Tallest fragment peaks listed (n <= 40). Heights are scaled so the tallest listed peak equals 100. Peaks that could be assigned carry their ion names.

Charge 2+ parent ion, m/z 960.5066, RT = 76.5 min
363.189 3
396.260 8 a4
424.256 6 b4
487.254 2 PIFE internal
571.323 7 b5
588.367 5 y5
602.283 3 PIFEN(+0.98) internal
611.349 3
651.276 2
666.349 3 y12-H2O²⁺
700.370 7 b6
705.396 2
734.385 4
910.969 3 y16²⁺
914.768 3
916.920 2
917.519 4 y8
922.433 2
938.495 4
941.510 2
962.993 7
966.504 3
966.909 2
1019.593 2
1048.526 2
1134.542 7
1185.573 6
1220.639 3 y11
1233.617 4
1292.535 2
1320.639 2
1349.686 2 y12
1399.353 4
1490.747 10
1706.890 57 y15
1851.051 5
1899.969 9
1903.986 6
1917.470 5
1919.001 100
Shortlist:
- VNPIFEN(+0.98)STESILNTIK	leaning, 80%
- none of these	doubtful, 20%

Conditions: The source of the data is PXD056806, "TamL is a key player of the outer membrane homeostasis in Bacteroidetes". Species: Flavobacterium johnsoniae. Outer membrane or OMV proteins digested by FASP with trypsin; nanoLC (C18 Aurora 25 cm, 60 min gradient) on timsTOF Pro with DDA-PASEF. Digest: trypsin. The mass spectrometer used for acquisition was timsTOF Pro.